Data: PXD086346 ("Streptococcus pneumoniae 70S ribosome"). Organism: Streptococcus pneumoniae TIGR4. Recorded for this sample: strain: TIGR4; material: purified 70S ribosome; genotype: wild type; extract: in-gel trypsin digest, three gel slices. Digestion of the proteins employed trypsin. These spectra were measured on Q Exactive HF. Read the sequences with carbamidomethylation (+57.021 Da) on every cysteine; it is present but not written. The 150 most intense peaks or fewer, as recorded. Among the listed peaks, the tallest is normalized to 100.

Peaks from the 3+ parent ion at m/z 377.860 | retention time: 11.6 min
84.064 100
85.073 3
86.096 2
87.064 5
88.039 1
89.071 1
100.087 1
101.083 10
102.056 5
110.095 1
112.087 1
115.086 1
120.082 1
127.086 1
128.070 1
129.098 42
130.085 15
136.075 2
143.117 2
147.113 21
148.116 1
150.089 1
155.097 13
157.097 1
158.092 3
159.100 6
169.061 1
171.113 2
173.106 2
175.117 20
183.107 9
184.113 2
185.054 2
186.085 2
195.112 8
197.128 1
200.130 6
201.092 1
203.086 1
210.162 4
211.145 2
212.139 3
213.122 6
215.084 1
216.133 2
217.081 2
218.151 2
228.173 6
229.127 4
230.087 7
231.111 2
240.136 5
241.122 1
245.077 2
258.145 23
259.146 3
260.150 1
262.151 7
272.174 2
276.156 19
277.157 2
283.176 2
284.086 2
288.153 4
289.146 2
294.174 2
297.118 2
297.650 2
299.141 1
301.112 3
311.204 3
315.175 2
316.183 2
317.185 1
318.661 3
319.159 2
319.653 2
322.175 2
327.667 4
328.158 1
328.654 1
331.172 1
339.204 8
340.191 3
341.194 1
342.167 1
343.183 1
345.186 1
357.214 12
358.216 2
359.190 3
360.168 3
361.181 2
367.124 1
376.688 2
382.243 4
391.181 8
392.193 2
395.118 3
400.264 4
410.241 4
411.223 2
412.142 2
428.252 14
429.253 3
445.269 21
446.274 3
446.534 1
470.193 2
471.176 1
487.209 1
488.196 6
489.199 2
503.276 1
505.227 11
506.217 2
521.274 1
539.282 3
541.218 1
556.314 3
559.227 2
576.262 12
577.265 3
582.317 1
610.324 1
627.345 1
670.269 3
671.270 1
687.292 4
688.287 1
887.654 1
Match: KVEAQANDEK, high
Calculated monoisotopic mass: 1130.5568 Da
Bonds covered: 8 of 9
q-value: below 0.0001
Protein match: Small ribosomal subunit protein uS19 (rpsS, P0A4B5)
Precursor neutral mass: 1130.558 Da
Matched peaks:
mz,ion
88.04,imm D
102.06,imm E
130.09,y1-NH3
147.11,y1
148.12,y1 iso1
210.16,b2-H2O
211.15,b2-NH3
228.17,b2
258.15,y2-H2O
259.15,y2-H2O iso1
260.15,y2-H2O iso2
276.16,y2
277.16,y2 iso1
339.20,b3-H2O
340.19,b3-NH3
341.19,b3-NH3 iso1
357.21,b3
358.22,b3 iso1
391.18,y3
410.24,b4-H2O
411.22,b4-NH3
428.25,b4
429.25,b4 iso1
488.20,y4-NH3
489.20,y4-NH3 iso1
505.23,y4
539.28,b5-NH3
556.31,b5
576.26,y5
577.27,y5 iso1
610.32,b6-NH3
627.35,b6
687.29,y6-NH3